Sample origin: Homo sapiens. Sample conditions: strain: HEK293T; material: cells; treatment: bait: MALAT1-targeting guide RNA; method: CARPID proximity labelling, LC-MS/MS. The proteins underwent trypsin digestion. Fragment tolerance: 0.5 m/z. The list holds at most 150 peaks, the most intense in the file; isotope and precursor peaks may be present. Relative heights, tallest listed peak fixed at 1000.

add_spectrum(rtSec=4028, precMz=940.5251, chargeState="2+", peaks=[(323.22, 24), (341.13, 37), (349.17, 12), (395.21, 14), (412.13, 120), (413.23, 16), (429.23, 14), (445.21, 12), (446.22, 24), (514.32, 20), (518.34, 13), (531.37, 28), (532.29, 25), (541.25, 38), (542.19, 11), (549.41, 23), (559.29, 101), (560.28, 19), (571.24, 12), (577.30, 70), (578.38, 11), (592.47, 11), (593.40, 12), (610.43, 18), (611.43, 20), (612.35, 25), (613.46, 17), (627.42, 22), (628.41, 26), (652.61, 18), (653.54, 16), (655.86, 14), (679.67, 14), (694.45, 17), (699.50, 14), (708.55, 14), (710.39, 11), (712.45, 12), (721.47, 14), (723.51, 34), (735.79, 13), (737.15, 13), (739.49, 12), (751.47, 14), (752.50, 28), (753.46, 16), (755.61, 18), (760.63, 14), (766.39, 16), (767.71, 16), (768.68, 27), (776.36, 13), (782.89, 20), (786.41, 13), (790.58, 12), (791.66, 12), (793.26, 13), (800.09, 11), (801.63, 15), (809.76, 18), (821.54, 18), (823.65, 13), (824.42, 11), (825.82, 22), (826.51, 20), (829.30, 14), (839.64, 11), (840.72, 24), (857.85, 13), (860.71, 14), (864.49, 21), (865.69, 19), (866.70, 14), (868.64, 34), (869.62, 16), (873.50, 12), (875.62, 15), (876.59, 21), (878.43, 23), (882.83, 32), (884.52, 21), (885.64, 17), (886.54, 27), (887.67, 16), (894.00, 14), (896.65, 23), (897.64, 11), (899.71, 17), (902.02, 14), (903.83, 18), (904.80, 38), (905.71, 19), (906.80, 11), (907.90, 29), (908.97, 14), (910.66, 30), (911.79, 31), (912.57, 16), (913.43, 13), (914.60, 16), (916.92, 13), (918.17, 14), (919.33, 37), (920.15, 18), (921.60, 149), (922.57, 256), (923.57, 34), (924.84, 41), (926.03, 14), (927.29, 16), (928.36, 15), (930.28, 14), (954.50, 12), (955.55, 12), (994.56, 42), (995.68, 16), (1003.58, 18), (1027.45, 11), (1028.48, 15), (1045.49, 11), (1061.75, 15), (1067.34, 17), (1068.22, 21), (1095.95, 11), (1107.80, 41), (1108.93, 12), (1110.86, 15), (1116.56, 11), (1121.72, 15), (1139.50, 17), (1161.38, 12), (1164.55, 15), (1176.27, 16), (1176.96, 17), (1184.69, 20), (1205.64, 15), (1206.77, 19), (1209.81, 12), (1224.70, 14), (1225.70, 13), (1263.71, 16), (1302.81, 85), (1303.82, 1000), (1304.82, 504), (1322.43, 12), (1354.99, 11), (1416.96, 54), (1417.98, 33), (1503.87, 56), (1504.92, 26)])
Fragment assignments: 752.50 = y6 | 994.56 = y8 +Q(deam)I | 1107.80 = y9 +I | 1303.82 = y11 +PV | 1416.96 = y12 +I | 1503.87 = y13 +S | 577.30 = b6 | 886.54 = b9 +PVI | 446.22 = b5-H2O | 559.29 = b6-H2O | 868.64 = b9-H2O | 549.41 = a6 | 560.28 = b6-H2O M+1 | 578.38 = b6 M+1 | 753.46 = y6 M+1 | 869.62 = b9-H2O M+1 | 887.67 = b9 M+1 | 995.68 = y8 M+1 | 1108.93 = y9 M+1 | 1304.82 = y11 M+1 | 1417.98 = y12 M+1 | 1504.92 = y13 M+1
Suggested sequence: TGAFSIPVIQ(deam)IVYETLK
Probability: 90%
Alternative assignments: none in contention
Mods: deamidation on Q10 | Formula: C89H142N18O26 | Error: +0.7 ppm | Cleavages seen: 6 of 16 | Protein match: ATP-dependent RNA helicase DDX1 (DDX1, Q92499) | Species: Homo sapiens